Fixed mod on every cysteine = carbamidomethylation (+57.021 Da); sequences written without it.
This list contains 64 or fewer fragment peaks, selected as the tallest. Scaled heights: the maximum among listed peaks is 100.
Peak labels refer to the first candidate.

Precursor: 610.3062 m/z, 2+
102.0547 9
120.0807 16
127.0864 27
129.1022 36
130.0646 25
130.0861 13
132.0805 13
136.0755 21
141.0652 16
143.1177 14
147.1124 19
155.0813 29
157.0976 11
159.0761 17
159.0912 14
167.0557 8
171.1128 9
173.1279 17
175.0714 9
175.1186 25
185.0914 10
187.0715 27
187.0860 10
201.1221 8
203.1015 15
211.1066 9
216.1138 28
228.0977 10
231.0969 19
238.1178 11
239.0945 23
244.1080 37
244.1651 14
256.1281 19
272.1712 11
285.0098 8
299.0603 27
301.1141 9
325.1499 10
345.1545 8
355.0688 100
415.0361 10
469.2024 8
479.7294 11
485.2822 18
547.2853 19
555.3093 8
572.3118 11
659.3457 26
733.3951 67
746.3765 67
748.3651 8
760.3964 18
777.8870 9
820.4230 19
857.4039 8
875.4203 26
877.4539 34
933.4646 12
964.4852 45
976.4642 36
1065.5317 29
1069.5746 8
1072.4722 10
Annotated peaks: 175.1186: y1 +R | 733.3951: y6 | 820.4230: y7 +S | 877.4539: y8 +G | 964.4852: y9 +S | 1065.5317: y10 +T | 155.0813: b2 +GP | 256.1281: b3 +T | 238.1178: b3-H2O | 325.1499: b4-H2O | 469.2024: b6-H2O | 127.0864: a2 | 136.0755: imm(Y)
Likeliest peptide: GPTSGSPYLANR
Estimated probability: 99%
Competing matches: none
PTMs: none | Cleavages seen: 6 of 11 | Taxon: Marchantia polymorpha | Measured neutral mass: 1218.598 Da | Residues whose order the peaks leave open: G1-P2, P7-N11
Probable second peptide in the scan: GWTESSSPNVR/2 at m/z 610.29, with 244.1080: b2 | 345.1545: b3 | 485.2822: y4 | 572.3118: y5 | 659.3457: y6 | 746.3765: y7 | 875.4203: y8 | 976.4642: y9

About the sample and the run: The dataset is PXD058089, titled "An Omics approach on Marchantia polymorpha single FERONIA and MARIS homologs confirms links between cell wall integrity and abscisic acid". Sample organism: Marchantia polymorpha. Protein digestion was performed with trypsin. Peptides were fragmented with HCD and the spectra were recorded on Q Exactive Plus.